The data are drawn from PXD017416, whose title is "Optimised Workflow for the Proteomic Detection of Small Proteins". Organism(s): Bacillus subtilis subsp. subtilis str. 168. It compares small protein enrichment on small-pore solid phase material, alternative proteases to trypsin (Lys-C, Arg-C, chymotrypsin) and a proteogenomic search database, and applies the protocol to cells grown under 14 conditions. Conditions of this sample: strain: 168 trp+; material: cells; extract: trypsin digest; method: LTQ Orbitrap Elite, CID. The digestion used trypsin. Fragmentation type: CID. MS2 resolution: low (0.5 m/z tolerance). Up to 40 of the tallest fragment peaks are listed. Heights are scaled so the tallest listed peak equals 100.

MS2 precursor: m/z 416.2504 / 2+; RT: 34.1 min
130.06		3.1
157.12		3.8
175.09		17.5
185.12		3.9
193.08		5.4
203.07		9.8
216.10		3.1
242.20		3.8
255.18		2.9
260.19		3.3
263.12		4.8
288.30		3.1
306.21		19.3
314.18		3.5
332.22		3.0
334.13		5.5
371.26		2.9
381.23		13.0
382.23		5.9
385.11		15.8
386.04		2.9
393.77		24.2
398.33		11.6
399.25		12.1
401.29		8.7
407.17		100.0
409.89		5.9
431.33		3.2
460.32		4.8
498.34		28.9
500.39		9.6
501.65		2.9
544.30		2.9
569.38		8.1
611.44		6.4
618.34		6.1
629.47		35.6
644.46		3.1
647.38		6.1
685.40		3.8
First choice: TTEVIIR (firm)
Monoisotopic mass: 830.4862 Da
Error: +0.1 ppm
Protein's organism: Bacillus subtilis
What each peak is:
ion	m/z
y2+	288.30
y3+	401.29
y4+	500.39
y5+	629.47
b2+	203.07
b3+	332.22
b4+	431.33
b5+	544.30
y1-H2O+	157.12
y5-H2O+	611.44
y5-H2O++	306.21
b2-H2O+	185.12
b3-H2O+	314.18
y1+ or a2+	175.09
parent-H2O++	407.17